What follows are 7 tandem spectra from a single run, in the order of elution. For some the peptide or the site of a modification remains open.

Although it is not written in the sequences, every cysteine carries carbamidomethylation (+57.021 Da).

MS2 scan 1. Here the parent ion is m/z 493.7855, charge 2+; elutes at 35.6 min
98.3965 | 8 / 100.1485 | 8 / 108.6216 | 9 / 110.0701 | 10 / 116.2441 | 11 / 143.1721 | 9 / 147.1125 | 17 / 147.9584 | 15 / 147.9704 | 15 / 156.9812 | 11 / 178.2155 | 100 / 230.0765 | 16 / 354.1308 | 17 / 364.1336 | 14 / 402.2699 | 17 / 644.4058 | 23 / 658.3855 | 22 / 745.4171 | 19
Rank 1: NDIK(+114.04)LAAK, 0.90
Monoisotopic mass: 985.5556 Da
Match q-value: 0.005
From protein: Serrate RNA effector molecule homolog (SRRT, Q9BXP5)
Taxon: Homo sapiens
Neutral mass: 985.556 Da
Residues the ladder does not order: N1-D2, L5-A7
Identified fragments:
98.3965 | 8 (?) / 100.1485 | 8 (?) / 108.6216 | 9 (?) / 110.0701 | 10 (?) / 116.2441 | 11 (?) / 143.1721 | 9 (?) / 147.1125 | 17 (y1) / 147.9584 | 15 (?) / 147.9704 | 15 (?) / 156.9812 | 11 (?) / 178.2155 | 100 (?) / 230.0765 | 16 (b2) / 354.1308 | 17 (?) / 364.1336 | 14 (?) / 402.2699 | 17 (y4) / 644.4058 | 23 (y5) / 658.3855 | 22 (?) / 745.4171 | 19 (?)

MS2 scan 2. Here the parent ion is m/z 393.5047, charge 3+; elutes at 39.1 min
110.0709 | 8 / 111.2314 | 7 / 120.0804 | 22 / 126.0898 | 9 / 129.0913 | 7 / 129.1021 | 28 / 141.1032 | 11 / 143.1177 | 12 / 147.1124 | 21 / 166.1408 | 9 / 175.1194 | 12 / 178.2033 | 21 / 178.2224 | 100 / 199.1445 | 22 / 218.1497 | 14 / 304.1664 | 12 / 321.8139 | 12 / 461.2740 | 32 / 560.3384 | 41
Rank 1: unassigned
Neutral mass: 1177.492 Da

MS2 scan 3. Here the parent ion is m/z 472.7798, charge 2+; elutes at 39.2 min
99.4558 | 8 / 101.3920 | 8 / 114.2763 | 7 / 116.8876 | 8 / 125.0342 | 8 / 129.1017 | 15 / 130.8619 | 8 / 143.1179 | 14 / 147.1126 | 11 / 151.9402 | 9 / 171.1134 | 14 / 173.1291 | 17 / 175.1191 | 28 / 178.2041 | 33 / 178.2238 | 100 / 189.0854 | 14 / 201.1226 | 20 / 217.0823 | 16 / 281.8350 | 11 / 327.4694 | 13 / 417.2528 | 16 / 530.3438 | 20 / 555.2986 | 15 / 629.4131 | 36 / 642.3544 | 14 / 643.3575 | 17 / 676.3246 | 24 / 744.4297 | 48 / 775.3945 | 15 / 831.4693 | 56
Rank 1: LSDVLK(+114.04)R, 0.98
Monoisotopic mass: 943.5451 Da
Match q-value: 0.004
From protein: E3 ubiquitin-protein ligase TRIP12 (TRIP12, Q14669)
Taxon: Homo sapiens
Neutral mass: 943.545 Da
Residues the ladder does not order: none
Identified fragments:
99.4558 | 8 (?) / 101.3920 | 8 (?) / 114.2763 | 7 (?) / 116.8876 | 8 (?) / 125.0342 | 8 (?) / 129.1017 | 15 (?) / 130.8619 | 8 (?) / 143.1179 | 14 (?) / 147.1126 | 11 (?) / 151.9402 | 9 (?) / 171.1134 | 14 (?) / 173.1291 | 17 (a2) / 175.1191 | 28 (y1) / 178.2041 | 33 (?) / 178.2238 | 100 (?) / 189.0854 | 14 (?) / 201.1226 | 20 (b2) / 217.0823 | 16 (?) / 281.8350 | 11 (?) / 327.4694 | 13 (?) / 417.2528 | 16 (y2) / 530.3438 | 20 (y3) / 555.2986 | 15 (?) / 629.4131 | 36 (y4) / 642.3544 | 14 (?) / 643.3575 | 17 (?) / 676.3246 | 24 (?) / 744.4297 | 48 (y5) / 775.3945 | 15 (?) / 831.4693 | 56 (y6)

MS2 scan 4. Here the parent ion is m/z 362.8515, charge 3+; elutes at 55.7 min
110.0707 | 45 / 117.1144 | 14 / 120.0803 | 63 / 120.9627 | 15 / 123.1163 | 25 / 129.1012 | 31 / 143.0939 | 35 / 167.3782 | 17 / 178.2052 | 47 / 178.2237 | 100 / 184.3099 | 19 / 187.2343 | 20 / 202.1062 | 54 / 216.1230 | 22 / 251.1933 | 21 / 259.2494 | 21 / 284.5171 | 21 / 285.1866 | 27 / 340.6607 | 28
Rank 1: unassigned
Neutral mass: 1085.533 Da

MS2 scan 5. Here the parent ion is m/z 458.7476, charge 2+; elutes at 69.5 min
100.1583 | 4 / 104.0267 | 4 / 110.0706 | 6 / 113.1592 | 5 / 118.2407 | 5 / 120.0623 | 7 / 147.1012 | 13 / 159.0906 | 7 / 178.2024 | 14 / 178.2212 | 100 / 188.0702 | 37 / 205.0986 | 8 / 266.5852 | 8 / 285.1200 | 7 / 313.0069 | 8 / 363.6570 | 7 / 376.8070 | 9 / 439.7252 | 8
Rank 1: unassigned
Neutral mass: 915.481 Da

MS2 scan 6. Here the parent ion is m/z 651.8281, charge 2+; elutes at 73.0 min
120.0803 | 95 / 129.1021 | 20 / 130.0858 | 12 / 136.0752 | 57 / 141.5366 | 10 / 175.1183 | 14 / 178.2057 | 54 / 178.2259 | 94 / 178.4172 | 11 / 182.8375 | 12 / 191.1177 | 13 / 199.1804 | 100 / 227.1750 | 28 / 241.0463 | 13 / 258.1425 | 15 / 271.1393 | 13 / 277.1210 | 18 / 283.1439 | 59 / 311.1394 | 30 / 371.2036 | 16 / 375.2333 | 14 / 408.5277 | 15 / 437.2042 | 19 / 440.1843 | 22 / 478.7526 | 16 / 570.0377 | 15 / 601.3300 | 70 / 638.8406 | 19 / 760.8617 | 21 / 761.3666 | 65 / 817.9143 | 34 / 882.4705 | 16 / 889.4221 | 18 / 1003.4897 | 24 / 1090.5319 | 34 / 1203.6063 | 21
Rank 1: no reliable match
Neutral mass: 1301.642 Da

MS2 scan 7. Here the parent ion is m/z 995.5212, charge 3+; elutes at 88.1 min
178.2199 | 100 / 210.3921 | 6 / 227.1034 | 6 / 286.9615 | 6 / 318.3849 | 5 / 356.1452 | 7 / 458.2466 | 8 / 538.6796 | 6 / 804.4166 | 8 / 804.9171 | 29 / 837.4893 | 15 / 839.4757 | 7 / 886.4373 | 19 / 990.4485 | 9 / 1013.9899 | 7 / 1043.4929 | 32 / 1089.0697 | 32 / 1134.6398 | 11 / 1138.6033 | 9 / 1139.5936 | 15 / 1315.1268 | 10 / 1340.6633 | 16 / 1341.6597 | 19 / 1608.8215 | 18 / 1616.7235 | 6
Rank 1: no confident match
Neutral mass: 2983.542 Da

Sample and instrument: Sample origin: Homo sapiens. Experimental condition: strain: HEK293T; material: cells; genotype: mysterin RING finger and ATPase mutant (H4014N/K2426A/K2775A) overexpression; extract: K-ε-GG ubiquitin remnant peptide enrichment. Peptides were generated by digestion with trypsin. Spectra from Orbitrap Fusion Lumos, fragmentation method HCD.